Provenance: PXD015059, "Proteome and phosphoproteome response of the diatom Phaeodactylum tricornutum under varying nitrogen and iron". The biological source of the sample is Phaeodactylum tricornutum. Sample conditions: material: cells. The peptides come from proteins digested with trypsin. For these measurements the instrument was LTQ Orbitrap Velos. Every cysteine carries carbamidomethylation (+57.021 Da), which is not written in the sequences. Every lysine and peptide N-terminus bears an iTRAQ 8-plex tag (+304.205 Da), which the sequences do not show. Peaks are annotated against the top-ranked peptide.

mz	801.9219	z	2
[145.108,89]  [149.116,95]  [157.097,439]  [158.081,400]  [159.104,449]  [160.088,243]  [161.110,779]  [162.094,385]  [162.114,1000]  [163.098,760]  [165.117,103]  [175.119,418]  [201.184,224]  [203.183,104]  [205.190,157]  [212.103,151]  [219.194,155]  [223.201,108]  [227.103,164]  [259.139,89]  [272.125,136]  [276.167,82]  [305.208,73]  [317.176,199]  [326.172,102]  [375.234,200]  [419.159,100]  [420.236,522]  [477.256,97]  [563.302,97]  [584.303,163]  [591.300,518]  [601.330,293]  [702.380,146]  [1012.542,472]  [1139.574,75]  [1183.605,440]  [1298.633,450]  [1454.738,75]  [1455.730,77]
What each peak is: y(1) (175.119), y(2)-NH3 (259.139), y(2) (276.167), internal PEV (326.172), y(3) (375.234), b(1) (420.236), b(2) (477.256), a(3) (563.302), y(5)-NH3 (584.303), b(3) (591.300), y(5) (601.330), y(6) (702.380), y(9) (1012.542), y(11) (1183.605)
Possible sequences:
#1 DGNPNVTPEVTR [firm, 99%]
Mods: only the fixed ones; Chemical formula: C60[13C]7H111N20[15N]O24; Calculated monoisotopic mass: 1601.8316 Da; Organism: Phaeodactylum tricornutum; Observed mass: 1601.829 Da